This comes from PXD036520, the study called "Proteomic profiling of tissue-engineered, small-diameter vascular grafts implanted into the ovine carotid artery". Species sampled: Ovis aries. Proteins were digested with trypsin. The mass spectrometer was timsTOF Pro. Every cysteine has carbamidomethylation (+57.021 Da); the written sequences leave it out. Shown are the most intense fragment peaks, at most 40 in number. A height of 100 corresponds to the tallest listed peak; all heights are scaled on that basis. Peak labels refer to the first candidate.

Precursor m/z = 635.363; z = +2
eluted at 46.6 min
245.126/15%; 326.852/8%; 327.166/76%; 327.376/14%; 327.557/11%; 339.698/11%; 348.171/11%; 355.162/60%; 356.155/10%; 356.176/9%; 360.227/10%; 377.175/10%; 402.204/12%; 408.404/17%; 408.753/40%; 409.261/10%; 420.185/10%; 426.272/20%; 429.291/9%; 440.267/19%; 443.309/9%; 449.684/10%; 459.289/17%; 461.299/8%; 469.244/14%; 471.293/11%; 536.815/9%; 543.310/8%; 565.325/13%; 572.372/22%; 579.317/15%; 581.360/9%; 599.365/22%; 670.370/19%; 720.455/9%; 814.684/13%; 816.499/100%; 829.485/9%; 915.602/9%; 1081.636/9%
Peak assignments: 327.166 [a4] | 355.162 [b4] | 360.227 [y6(2+)] | 408.753 [y7(2+)] | 426.272 [internal IIQA] | 459.289 [y4] | 572.372 [y5] | 816.499 [y7]
Call: [Gln->pyro-Glu]-QSGVVPFIIQAK 0.90
PTMs: cyclisation to pyroglutamate on the N-terminus
Chemical formula: C60H96N14O16
Monoisotopic mass: 1268.7129 Da
Bonds covered: 5 of 11
Measured neutral mass: 1268.711 Da
Residues the ladder does not order: Q1-V4, I9-K12